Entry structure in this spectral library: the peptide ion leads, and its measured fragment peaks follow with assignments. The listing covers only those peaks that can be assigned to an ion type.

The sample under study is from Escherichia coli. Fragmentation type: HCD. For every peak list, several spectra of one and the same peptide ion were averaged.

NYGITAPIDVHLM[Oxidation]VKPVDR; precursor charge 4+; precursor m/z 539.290
169.134 (int. 22) (internal PV-CO)
171.113 (int. 30) (internal GI)
173.092 (int. 19) (internal TA)
175.119 (int. 82) (y_1+)
183.150 (int. 49) (internal PI-CO)
187.145 (int. 19) (internal IT-CO)
197.129 (int. 26) (internal PV)
211.145 (int. 25) (internal PI)
215.139 (int. 43) (internal IT)
250.119 (int. 100) (a_2+)
254.150 (int. 34) (internal GIT-H2O)
272.162 (int. 20) (internal GIT)
278.114 (int. 46) (b_2+)
326.171 (int. 28) (internal PID)
335.134 (int. 33) (b_3+)
486.268 (int. 54) (y_4+)
512.287 (int. 62) (y_13+++)
555.809 (int. 26) (y_9++)
605.343 (int. 25) (y_10++)
614.366 (int. 33) (y_5+)
662.857 (int. 44) (y_11++)
719.399 (int. 25) (y_12++)
735.928 (int. 37) (y_13-CH4SO++)
767.926 (int. 72) (y_13++)
860.467 (int. 19) (y_7+)
Confidence in the match: very strong, 99%

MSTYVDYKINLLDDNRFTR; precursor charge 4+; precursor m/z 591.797
104.053 (int. 100) (immonium M)
120.081 (int. 29) (immonium F)
136.076 (int. 91) (immonium Y)
175.119 (int. 26) (y_1+)
189.087 (int. 19) (internal ST)
191.085 (int. 50) (a_2+)
237.124 (int. 44) (internal TY-CO)
265.118 (int. 29) (internal TY)
302.116 (int. 21) (b_3-H2O+)
347.193 (int. 72) (y_5++)
404.708 (int. 27) (y_6++)
556.635 (int. 30) (y_13+++)
556.965 (int. 36) (y_13+++ isotope)
575.301 (int. 22) (y_9++)
594.972 (int. 35) (y_14+++)
628.000 (int. 37) (y_15+++)
628.333 (int. 51) (y_15+++ isotope)
632.325 (int. 49) (y_10++)
682.351 (int. 49) (y_16+++)
688.867 (int. 57) (y_11++)
716.031 (int. 27) (y_17+++)
745.044 (int. 22) (y_18+++)
745.385 (int. 58) (y_18+++ isotope)
752.914 (int. 39) (y_12++)
834.449 (int. 52) (y_13++)
891.959 (int. 93) (y_14++)
941.491 (int. 56) (y_15++)
1023.018 (int. 24) (y_16++)
Confidence in the match: very strong, 99%